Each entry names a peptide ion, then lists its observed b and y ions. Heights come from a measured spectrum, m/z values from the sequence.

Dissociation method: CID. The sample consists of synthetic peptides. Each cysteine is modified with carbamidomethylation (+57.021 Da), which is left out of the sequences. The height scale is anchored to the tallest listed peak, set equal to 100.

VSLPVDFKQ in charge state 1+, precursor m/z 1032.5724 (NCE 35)
[397.245, 2%] "b4"
[422.240, 18%] "y3"
[496.313, 2%] "b5"
[537.267, 13%] "y4"
[611.340, 8%] "b6"
[636.335, 1%] "y5"
[733.388, 100%] "y6"
[758.408, 16%] "b7"
[846.472, 25%] "y7"
[886.503, 21%] "b8"
[933.504, 4%] "y8"

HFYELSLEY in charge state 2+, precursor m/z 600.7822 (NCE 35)
[182.081, 22%] "y1"
[285.135, 1%] "b2"
[311.124, 17%] "y2"
[389.182, 2%] "b6^2"
[424.208, 8%] "y3"
[445.724, 20%] "b7^2"
[448.198, 1%] "b3"
[510.245, 95%] "b8^2"
[511.240, 48%] "y4"
[577.241, 9%] "b4"
[624.324, 4%] "y5"
[690.325, 27%] "b5"
[753.367, 1%] "y6"
[777.357, 24%] "b6"
[890.441, 54%] "b7"
[916.430, 1%] "y7"
[1019.483, 100%] "b8"
[1063.498, 1%] "y8"

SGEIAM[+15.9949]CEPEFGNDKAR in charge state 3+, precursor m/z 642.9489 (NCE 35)
[245.143, 1%] "y4^2"
[246.156, 1%] "y2"
[274.103, 8%] "b3"
[302.164, 1%] "y5^2"
[330.675, 1%] "y6^2"
[374.251, 1%] "y3"
[387.187, 4%] "b4"
[404.209, 3%] "y7^2"
[458.225, 3%] "b5"
[468.730, 1%] "y8^2"
[489.278, 1%] "y4"
[517.257, 9%] "y9^2"
[581.778, 3%] "y10^2"
[603.321, 1%] "y5"
[605.260, 2%] "b6"
[660.342, 1%] "y6"
[661.793, 14%] "y11^2"
[735.311, 33%] "y12^2"
[765.291, 1%] "b7"
[770.830, 100%] "y13^2"
[807.411, 1%] "y7"
[841.345, 1%] "b15^2"
[876.864, 1%] "b16^2"
[891.893, 5%] "y15^2"
[894.333, 2%] "b8"
[920.404, 1%] "y16^2"
[936.453, 1%] "y8"
[991.386, 1%] "b9"
[1033.506, 1%] "y9"
[1120.429, 1%] "b10"
[1162.549, 1%] "y10"
[1267.497, 1%] "b11"
[1322.579, 1%] "y11"
[1553.588, 1%] "b14"

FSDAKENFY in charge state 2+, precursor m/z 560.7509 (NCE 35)
[182.081, 34%] "y1"
[235.108, 22%] "b2"
[329.150, 18%] "y2"
[350.135, 9%] "b3"
[396.680, 1%] "b7^2"
[421.172, 12%] "b4"
[443.193, 2%] "y3"
[443.701, 1%] "y7^2"
[470.214, 30%] "b8^2"
[487.217, 1%] "y8^2"
[549.267, 5%] "b5"
[572.235, 2%] "y4"
[678.309, 5%] "b6"
[700.330, 15%] "y5"
[771.367, 14%] "y6"
[792.352, 21%] "b7"
[886.394, 59%] "y7"
[939.421, 100%] "b8"
[973.426, 11%] "y8"

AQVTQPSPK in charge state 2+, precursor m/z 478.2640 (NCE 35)
[147.113, 1%] "y1"
[200.103, 44%] "b2"
[214.629, 1%] "y4^2"
[244.166, 3%] "y2"
[299.171, 26%] "b3"
[329.182, 1%] "y6^2"
[331.198, 2%] "y3"
[378.716, 1%] "y7^2"
[400.219, 7%] "b4"
[428.250, 38%] "y4"
[442.745, 6%] "y8^2"
[528.278, 21%] "b5"
[556.309, 8%] "y5"
[625.330, 1%] "b6"
[657.357, 66%] "y6"
[712.362, 4%] "b7"
[756.425, 100%] "y7"
[809.415, 1%] "b8"
[884.484, 1%] "y8"

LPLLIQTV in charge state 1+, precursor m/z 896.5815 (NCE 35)
[324.228, 42%] "b3"
[347.193, 3%] "y3"
[437.312, 85%] "b4"
[460.277, 3%] "y4"
[550.396, 93%] "b5"
[573.361, 5%] "y5"
[678.455, 100%] "b6"
[686.445, 2%] "y6"
[779.503, 60%] "b7"
[783.497, 10%] "y7"

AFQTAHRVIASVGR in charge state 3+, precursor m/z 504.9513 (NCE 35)
[166.108, 1%] "y3^2"
[175.119, 1%] "y1"
[219.113, 8%] "b2"
[232.140, 1%] "y2"
[245.143, 5%] "y5^2"
[301.685, 1%] "y6^2"
[328.661, 1%] "b6^2"
[331.209, 1%] "y3"
[347.171, 4%] "b3"
[351.219, 1%] "y7^2"
[406.712, 18%] "b7^2"
[418.241, 10%] "y4"
[429.269, 14%] "y8^2"
[448.219, 4%] "b4"
[456.246, 19%] "b8^2"
[489.278, 24%] "y5"
[497.799, 29%] "y9^2"
[512.788, 8%] "b9^2"
[519.256, 2%] "b5"
[533.317, 26%] "y10^2"
[548.307, 8%] "b10^2"
[583.841, 45%] "y11^2"
[591.823, 62%] "b11^2"
[602.362, 13%] "y6"
[641.357, 1%] "b12^2"
[647.871, 100%] "y12^2"
[656.315, 5%] "b6"
[669.867, 1%] "b13^2"
[701.430, 5%] "y7"
[721.405, 1%] "y13^2"
[812.416, 1%] "b7"
[857.532, 1%] "y8"
[911.485, 1%] "b8"
[994.590, 1%] "y9"
[1024.569, 1%] "b9"
[1182.638, 1%] "b11"
[1281.706, 1%] "b12"

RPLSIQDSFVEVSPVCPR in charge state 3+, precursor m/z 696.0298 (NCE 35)
[254.161, 1%] "b2"
[272.172, 6%] "y2"
[314.665, 13%] "y5^2"
[358.181, 6%] "y6^2"
[367.245, 1%] "b3"
[405.727, 1%] "b7^2"
[432.202, 10%] "y3"
[449.243, 1%] "b8^2"
[454.277, 1%] "b4"
[472.237, 4%] "y8^2"
[521.771, 7%] "y9^2"
[522.777, 11%] "b9^2"
[531.271, 4%] "y4"
[567.361, 4%] "b5"
[572.311, 28%] "b10^2"
[595.305, 6%] "y10^2"
[628.324, 81%] "y5"
[636.833, 67%] "b11^2"
[638.821, 1%] "y11^2"
[686.367, 94%] "b12^2"
[715.356, 76%] "y6"
[729.883, 100%] "b13^2"
[760.364, 1%] "y13^2"
[778.409, 2%] "b14^2"
[810.447, 2%] "b7"
[814.424, 23%] "y7"
[827.944, 13%] "b15^2"
[897.479, 3%] "b8"
[907.959, 13%] "b16^2"
[943.467, 14%] "y8"
[956.485, 1%] "b17^2"
[965.491, 1%] "y17^2"
[1042.535, 4%] "y9"
[1044.547, 10%] "b9"
[1143.616, 4%] "b10"
[1189.603, 1%] "y10"
[1272.658, 3%] "b11"
[1371.727, 2%] "b12"
[1458.759, 1%] "b13"

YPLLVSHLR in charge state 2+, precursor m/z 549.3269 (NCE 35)
[175.119, 3%] "y1"
[256.651, 1%] "y4^2"
[261.123, 14%] "b2"
[288.203, 6%] "y2"
[306.185, 2%] "y5^2"
[362.727, 2%] "y6^2"
[374.207, 17%] "b3"
[405.729, 1%] "b7^2"
[419.269, 19%] "y7^2"
[425.262, 12%] "y3"
[462.271, 1%] "b8^2"
[467.795, 100%] "y8^2"
[487.292, 21%] "b4"
[512.294, 59%] "y4"
[586.360, 14%] "b5"
[611.362, 88%] "y5"
[673.392, 3%] "b6"
[724.446, 57%] "y6"
[810.451, 3%] "b7"
[837.531, 48%] "y7"
[923.535, 6%] "b8"
[934.583, 4%] "y8"